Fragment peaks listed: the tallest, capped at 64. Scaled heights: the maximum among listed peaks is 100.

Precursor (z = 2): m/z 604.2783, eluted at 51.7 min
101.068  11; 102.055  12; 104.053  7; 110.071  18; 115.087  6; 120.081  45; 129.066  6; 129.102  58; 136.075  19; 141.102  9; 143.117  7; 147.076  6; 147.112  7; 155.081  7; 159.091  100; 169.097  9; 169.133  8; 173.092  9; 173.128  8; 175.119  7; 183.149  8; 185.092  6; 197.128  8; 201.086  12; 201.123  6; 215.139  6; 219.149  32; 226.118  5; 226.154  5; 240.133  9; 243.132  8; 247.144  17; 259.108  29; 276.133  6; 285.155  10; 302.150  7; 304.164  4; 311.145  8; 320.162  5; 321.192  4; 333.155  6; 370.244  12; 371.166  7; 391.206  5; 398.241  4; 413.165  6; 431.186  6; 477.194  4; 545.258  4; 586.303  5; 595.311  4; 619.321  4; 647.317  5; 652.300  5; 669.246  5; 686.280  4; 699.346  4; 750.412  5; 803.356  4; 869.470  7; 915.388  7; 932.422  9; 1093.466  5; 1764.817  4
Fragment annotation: imm. F at 120.081 | imm. W at 159.091 | a2 at 219.149 | b2 at 247.144 | y2 at 276.133 | b3 at 304.164 | internal FGQ at 333.155 | a7 at 619.321 | b7 at 647.317 | b10-NH3 at 915.388 | b10 at 932.422
Plausible peptides:
* VFGQSGAGNNWA (highly likely, 90%)
Modified residues: none
Molecular formula: C53H74N16O17
Matched intensity: 34%
Cleavages seen: 4 of 11
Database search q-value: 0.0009
Order not shown by the fragments: V1-F2, Q4-A7, G8-N10, W11-A12

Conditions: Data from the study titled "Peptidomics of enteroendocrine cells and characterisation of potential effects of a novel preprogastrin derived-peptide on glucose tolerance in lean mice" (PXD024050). Species sampled: Mus musculus. Measurement was carried out with no protease digestion. Analysis was carried out on Q Exactive.